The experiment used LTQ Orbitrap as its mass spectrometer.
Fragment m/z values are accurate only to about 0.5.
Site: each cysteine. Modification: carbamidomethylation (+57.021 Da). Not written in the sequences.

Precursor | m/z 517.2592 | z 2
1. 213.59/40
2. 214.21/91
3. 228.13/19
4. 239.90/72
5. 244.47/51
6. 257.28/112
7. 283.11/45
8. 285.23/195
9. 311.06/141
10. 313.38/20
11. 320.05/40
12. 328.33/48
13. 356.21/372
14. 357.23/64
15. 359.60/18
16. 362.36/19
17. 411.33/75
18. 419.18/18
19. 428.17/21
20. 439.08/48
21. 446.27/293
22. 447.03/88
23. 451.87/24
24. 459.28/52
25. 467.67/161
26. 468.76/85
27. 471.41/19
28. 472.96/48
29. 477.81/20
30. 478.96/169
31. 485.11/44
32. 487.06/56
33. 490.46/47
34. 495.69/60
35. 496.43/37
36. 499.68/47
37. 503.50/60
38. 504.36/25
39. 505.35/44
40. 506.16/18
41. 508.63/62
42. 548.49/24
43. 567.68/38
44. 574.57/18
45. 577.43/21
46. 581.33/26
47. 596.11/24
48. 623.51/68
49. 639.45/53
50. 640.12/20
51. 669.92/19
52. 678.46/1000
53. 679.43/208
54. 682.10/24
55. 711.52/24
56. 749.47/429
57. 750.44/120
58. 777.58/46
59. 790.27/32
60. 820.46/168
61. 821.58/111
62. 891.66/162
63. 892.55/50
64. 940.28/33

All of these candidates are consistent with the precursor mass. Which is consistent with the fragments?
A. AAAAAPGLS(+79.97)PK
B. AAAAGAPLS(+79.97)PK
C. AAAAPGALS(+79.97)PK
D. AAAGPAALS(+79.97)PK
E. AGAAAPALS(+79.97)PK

Option A. Matches (b and y ions) = 13 for A, 11 for B, 11 for C, 9 for D and 5 for E.

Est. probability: 0.99
What each peak is: 678.46 y6+; 749.47 y7+; 356.21 b5+; 446.27 y9++; 679.43 y6+ iso1; 285.23 b4+; 820.46 y8+; 891.66 y9+; 750.44 y7+ iso1; 257.28 a4+; 821.58 y8+ iso1; 214.21 b3+; 411.33 y3+; 623.51 b8+; 357.23 b5+ iso1; 892.55 y9+ iso1; 328.33 a5+; 581.33 y5+; 313.38 y3-H3PO4+